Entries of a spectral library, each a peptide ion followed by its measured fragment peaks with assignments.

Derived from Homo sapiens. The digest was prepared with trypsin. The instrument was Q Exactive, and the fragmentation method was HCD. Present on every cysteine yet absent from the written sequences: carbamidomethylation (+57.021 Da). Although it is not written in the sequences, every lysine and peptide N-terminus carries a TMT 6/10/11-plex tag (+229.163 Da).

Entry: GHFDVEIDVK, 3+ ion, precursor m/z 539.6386
120.081 414 [F immonium]
136.076 123
167.055 26
169.097 21
173.150 20
175.119 48
176.159 28
185.055 90
186.153 26
187.108 47
188.160 24
197.129 49
198.632 74
201.123 29
203.066 66
212.628 21 [b2 2+]
215.139 58
215.155 25
229.118 103
229.152 95
230.170 764 [tag ion]
231.061 95
233.128 161
241.082 19
248.181 211
261.123 26
277.678 21
287.191 61 [b1]
299.062 77
301.058 114
301.244 147
329.238 280
331.218 65
336.697 148
343.175 64
343.676 910 [b4 2+]
344.146 36 [int. DVE]
346.265 47
346.972 20
359.213 409
365.238 28
370.207 24
372.216 229
375.272 24
376.276 589 [y1]
379.213 92
393.210 92 [b5 2+]
396.256 79 [a2]
407.734 173
424.250 350 [b2]
429.301 69
442.323 45
443.252 101
447.312 113
457.297 999
457.730 83 [b6 2+]
471.351 23
475.344 310 [y2]
475.928 25
489.360 82
494.281 120
499.345 132
507.359 309
515.243 44
518.349 77
521.276 23
522.276 539
530.314 23
543.325 25 [a3]
543.958 20
550.329 25
554.350 53
571.319 68 [b3]
572.398 63
579.764 23
580.636 23
586.640 26
586.976 47
589.387 76
590.371 289 [y3]
601.351 82
607.365 82
629.419 24
635.359 258
660.423 28
672.388 113
685.481 23
686.347 339 [b4]
689.419 144
703.453 87 [y4]
717.413 235
730.922 23
743.425 25
748.446 21
785.415 70 [b5]
802.500 42
814.936 22
832.495 56 [y5]
856.589 42
914.454 66 [b6]
Probability: 99%